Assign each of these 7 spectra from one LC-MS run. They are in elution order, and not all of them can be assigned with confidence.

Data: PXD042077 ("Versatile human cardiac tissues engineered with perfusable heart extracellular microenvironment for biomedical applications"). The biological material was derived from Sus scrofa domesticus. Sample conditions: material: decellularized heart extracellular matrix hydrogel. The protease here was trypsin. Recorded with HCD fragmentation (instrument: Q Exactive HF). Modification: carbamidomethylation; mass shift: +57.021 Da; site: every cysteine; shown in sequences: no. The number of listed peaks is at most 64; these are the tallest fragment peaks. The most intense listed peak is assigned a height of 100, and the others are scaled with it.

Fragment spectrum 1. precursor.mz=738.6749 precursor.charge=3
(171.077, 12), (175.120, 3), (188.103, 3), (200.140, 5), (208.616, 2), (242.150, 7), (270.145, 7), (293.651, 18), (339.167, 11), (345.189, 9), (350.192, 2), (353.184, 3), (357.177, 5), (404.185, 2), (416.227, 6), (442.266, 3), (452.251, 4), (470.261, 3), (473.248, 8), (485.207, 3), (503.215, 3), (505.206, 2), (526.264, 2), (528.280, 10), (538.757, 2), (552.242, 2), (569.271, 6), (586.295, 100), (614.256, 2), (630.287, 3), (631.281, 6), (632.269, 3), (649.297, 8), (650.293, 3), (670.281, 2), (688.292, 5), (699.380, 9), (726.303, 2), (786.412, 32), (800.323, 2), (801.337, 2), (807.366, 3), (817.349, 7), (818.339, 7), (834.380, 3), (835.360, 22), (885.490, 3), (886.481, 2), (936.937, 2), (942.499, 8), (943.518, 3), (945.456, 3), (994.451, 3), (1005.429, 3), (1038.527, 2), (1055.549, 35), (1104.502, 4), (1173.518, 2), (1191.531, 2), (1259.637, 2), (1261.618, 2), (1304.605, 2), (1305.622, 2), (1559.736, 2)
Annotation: -
Candidate: unassigned

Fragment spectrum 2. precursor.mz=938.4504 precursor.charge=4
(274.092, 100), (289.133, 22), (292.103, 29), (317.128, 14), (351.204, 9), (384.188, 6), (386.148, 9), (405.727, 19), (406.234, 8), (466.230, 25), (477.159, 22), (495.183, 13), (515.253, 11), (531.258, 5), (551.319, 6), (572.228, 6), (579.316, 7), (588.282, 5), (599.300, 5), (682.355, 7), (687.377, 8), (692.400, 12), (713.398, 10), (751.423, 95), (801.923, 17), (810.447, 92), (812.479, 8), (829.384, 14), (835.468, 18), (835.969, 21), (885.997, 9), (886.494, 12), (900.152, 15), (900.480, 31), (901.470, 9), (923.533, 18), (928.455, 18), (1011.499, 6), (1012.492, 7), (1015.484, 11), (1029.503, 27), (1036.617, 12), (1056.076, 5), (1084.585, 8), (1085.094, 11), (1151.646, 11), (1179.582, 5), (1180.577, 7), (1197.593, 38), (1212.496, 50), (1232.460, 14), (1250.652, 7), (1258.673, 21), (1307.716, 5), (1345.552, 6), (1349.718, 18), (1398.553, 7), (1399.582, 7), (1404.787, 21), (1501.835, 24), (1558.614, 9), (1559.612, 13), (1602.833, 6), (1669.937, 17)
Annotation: -
Candidate: none found

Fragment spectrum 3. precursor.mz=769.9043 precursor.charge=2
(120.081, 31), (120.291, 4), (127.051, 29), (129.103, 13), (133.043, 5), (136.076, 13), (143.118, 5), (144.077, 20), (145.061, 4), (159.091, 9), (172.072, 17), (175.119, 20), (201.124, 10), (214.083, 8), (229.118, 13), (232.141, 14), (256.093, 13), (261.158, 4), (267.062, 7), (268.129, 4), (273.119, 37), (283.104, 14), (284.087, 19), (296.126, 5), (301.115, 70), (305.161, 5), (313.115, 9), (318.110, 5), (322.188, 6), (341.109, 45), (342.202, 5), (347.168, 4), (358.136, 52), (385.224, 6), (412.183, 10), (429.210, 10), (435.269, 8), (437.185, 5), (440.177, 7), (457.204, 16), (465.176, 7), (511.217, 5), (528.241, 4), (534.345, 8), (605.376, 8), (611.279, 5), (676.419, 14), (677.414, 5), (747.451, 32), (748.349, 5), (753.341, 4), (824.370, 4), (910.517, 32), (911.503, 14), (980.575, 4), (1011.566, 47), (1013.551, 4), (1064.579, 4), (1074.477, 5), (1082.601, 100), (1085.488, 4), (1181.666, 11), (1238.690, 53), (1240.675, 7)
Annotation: -
Candidate: no reliable match

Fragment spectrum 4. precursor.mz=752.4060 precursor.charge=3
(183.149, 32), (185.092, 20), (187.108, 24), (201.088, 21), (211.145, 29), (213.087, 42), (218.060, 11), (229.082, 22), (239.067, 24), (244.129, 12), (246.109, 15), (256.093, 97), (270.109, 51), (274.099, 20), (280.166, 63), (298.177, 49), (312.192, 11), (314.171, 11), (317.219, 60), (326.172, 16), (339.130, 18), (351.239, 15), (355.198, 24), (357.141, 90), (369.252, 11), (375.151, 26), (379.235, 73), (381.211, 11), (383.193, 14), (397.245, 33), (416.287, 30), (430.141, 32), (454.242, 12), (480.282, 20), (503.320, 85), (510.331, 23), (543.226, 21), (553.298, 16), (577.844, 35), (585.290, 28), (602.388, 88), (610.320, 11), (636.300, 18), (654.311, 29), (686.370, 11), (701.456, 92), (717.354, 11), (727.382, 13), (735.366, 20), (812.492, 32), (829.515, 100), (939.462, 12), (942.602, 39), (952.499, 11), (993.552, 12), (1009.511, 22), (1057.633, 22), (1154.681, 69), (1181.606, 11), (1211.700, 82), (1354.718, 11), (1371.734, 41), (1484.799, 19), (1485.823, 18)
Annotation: 183.149 a2 | 211.145 b2 | 244.129 int(GSV) | 280.166 b3-18 | 298.177 b3 | 602.388 y5 | 727.382 b7 | 812.492 y7-17 | 829.515 y7 | 942.602 y8 | 1009.511 b10-18 | 1057.633 y9
Candidate: IPSDTRGSVNNGDLLNLTQLK (confidence 80%)

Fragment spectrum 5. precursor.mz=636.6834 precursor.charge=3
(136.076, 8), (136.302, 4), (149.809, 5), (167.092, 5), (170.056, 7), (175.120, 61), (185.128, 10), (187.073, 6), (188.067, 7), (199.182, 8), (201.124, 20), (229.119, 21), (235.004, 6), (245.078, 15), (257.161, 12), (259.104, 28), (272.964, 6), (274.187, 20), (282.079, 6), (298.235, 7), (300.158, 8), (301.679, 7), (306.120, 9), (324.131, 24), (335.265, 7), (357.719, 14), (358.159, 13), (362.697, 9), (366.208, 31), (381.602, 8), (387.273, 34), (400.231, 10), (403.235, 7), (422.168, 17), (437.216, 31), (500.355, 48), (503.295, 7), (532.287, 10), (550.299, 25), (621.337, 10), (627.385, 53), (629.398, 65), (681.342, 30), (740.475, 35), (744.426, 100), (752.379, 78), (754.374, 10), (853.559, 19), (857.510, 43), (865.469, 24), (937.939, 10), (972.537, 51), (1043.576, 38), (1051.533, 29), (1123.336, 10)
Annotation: -
Candidate: no peptide assigned

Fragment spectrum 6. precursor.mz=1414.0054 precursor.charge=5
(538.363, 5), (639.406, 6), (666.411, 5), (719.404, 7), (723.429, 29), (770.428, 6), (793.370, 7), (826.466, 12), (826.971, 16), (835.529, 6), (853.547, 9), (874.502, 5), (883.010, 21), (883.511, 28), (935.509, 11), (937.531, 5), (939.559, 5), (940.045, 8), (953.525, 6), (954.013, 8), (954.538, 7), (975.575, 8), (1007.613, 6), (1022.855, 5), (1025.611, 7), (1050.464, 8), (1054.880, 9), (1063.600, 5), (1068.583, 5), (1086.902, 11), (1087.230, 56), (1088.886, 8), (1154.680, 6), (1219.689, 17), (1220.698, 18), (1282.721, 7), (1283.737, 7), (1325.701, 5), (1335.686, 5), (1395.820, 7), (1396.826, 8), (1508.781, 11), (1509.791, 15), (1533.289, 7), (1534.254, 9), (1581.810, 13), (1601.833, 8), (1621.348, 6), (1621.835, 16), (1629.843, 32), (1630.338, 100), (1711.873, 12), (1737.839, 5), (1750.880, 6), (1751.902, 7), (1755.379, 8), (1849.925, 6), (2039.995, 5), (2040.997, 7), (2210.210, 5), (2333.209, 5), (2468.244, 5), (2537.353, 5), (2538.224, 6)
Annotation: -
Candidate: no peptide assigned

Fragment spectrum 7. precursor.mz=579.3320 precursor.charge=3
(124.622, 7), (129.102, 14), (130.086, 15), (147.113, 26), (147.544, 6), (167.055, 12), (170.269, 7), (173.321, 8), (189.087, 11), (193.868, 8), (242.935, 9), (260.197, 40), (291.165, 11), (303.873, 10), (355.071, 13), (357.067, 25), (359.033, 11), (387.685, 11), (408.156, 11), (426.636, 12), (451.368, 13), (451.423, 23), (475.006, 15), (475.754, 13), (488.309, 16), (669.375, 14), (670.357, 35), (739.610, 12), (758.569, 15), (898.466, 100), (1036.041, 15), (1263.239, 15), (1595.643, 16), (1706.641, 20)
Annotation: -
Candidate: unidentified